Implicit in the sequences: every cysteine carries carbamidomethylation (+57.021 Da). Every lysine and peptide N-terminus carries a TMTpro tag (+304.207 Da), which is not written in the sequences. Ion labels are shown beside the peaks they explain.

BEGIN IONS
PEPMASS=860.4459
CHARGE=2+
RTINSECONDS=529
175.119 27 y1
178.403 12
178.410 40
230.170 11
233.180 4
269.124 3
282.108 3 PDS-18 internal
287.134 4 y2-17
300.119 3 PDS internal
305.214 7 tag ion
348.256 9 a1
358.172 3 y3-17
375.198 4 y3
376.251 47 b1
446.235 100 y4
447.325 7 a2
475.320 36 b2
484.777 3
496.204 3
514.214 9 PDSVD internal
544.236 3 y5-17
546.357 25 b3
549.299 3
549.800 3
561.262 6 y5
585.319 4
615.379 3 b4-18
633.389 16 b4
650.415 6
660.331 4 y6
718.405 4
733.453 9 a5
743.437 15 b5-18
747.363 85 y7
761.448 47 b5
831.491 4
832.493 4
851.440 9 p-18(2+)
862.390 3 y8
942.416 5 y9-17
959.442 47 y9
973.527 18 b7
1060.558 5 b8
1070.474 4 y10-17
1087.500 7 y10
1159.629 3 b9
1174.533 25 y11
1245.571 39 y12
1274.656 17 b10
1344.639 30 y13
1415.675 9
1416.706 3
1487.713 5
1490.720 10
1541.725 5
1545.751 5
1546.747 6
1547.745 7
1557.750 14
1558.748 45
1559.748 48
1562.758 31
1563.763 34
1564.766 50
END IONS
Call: AVASQPDSVDAAER [99%]
Modifications: only the fixed ones | Chemical formula: C65[13C]7H119N19[15N]2O27 | Share of listed intensity explained: 65% | Bonds covered: 12 of 13 | Organism: Homo sapiens | Observed mass: 1718.877 Da | Stretches of unproven order: A12-E13

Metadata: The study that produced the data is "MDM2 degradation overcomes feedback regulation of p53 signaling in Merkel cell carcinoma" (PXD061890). The sample material stems from Homo sapiens. Digestion was done with trypsin. Fragmentation: HCD; instrument: Orbitrap Fusion Lumos.